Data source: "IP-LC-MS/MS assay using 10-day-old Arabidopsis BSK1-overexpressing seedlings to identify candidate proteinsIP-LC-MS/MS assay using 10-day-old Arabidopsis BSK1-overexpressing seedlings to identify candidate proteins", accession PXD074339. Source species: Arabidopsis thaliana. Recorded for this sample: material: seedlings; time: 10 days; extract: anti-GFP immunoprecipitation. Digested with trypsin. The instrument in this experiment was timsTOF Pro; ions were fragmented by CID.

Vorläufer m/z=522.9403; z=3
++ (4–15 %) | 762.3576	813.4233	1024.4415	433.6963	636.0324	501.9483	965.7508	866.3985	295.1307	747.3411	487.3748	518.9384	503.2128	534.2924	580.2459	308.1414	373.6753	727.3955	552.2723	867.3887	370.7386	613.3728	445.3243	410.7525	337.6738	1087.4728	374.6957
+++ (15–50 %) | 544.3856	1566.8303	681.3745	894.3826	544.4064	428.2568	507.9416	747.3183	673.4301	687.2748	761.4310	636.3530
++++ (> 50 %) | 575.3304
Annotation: 544.3856 = y4, 673.4301 = y5 +E, 410.7525 = y6++ +F, 747.3183 = b7, 894.3826 = b8 +F, 503.2128 = b9-H2O++
Best match: SMREEGGFEVIK(cam)K - 35%; else none of these - 65%
Measured neutral mass: 1565.799 Da